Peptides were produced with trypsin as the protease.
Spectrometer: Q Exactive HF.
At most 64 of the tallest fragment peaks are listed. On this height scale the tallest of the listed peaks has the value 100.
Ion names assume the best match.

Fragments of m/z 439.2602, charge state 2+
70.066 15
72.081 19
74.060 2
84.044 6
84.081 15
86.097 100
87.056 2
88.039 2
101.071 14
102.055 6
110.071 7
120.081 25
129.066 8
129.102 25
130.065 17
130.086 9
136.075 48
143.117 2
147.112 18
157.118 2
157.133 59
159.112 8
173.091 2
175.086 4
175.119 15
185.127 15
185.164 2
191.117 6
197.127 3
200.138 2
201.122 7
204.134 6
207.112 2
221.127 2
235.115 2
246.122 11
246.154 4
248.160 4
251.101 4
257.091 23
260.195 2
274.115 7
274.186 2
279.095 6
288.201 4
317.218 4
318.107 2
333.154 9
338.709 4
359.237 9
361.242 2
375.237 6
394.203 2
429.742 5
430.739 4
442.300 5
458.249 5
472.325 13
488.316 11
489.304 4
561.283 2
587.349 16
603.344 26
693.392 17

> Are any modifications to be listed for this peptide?
No reportable modification.

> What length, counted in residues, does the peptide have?
The peptide has 8 residues.

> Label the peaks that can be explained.
147.112	y1
248.160	y2
361.242	y3
489.304	y4
693.392	y6
185.127	b2
129.102	y1-18
130.086	y1-17
157.133	a2
333.154	int GFQ
74.060	Imm-T
84.044	Imm-Q-17
84.081	Imm-K-17
86.097	Imm-L/I
101.071	Imm-Q
120.081	Imm-F

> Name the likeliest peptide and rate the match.
1. ALGFQLTK (prob. 0.99)

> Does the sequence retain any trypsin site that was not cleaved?
Missed sites: 0.

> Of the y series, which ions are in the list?
y1, y2, y3, y4 and y6.